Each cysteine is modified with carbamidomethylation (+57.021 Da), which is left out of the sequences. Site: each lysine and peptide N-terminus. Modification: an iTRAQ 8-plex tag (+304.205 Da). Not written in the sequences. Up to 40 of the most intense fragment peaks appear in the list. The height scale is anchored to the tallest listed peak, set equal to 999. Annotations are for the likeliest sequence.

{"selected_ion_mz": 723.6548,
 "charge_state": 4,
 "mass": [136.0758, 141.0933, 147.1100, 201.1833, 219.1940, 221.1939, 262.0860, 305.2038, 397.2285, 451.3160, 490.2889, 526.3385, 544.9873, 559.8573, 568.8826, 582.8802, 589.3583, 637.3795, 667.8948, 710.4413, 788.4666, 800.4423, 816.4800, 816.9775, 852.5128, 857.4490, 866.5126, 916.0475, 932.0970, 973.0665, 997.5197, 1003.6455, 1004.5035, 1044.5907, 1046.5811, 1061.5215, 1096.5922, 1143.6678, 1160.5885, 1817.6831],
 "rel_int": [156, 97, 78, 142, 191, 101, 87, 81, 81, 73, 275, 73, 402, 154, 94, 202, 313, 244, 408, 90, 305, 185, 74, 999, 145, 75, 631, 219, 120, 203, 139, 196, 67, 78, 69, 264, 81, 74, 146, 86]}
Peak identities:
- y3, 637.3795
- y4, 800.4423
- y6, 1004.5035
- y7, 1061.5215
- y8, 1160.5885
- b2, 490.2889
- b3, 589.3583
- b5(2+), 559.8573
- b7(2+), 667.8948
- b9(2+), 788.4666
- b10(2+), 816.9775
- b11(2+), 866.5126
- b12(2+), 916.0475
- b14(2+), 973.0665
- b15(2+), 1046.5811
- y7-CH4SO, 997.5197
- y8-CH4SO, 1096.5922
- GGM(ox) internal, 262.0860
- immonium Y, 136.0758
Proposed peptide: ANVPKSELQGVVGGM(ox)YKAD
Chance of being right: 99%
Modifications: oxidation on M15; Molecular formula: C106[13C]21H211N32[15N]3O38S; Calculated mass: 2890.5991 Da; Precursor mass error: -3.1 ppm; Explained intensity: 66%; Bond coverage: 12 of 18; Measured neutral mass: 2890.590 Da; Order not shown by the fragments: A1-N2, P4-K5, S6-E7, L8-Q9, K17-D19

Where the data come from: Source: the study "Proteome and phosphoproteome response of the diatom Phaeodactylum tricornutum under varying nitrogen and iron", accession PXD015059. Sampled organism(s): Phaeodactylum tricornutum. Recorded for this sample: material: cells; fraction: fraction 1. Note that the instrument was LTQ Orbitrap Velos.